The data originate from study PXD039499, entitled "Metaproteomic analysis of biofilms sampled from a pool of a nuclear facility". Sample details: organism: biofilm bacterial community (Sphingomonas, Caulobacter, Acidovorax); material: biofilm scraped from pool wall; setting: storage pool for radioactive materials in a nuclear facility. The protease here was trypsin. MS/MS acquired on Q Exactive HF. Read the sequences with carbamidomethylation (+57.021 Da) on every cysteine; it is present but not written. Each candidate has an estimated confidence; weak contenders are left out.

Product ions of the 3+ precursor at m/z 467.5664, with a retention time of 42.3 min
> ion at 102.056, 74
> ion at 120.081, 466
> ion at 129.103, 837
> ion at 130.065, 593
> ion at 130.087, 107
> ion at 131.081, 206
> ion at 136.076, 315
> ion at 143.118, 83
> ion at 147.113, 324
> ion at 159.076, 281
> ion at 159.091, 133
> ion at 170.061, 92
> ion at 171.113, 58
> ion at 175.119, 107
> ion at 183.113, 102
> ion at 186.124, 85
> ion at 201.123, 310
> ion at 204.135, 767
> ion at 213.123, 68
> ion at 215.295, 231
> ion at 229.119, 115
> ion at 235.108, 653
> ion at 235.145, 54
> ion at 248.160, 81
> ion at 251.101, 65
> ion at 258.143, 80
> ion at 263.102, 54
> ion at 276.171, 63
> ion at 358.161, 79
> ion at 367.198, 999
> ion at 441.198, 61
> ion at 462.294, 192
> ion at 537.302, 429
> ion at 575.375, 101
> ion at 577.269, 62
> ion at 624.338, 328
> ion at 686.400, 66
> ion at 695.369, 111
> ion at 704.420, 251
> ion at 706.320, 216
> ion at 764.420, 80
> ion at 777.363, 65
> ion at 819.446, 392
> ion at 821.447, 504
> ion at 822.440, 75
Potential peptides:
  DFKWEASAVYGK, 0.99
Modifications: none; Chemical formula: C66H93N15O19; Monoisotopic mass: 1399.6772 Da; Precursor error: +0.1 ppm; Intensity explained: 65%; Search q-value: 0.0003; Observed mass: 1399.677 Da; Order not shown by the fragments: D1-F2, K3-W4, A8-V9
Labelled peaks:
ion	m/z
immonium E	102.056
immonium F	120.081
y1-H2O	129.103
y1-NH3	130.087
AS-CO internal	131.081
immonium Y	136.076
AV-CO internal	143.118
y1	147.113
AS internal	159.076
immonium W	159.091
AV internal	171.113
y2-H2O	186.124
y2	204.135
a2	235.108
SAV internal	258.143
b2	263.102
FK internal	276.171
y3	367.198
y5	537.302
b4	577.269
y6	624.338
y7	695.369
b5	706.320
b6	777.363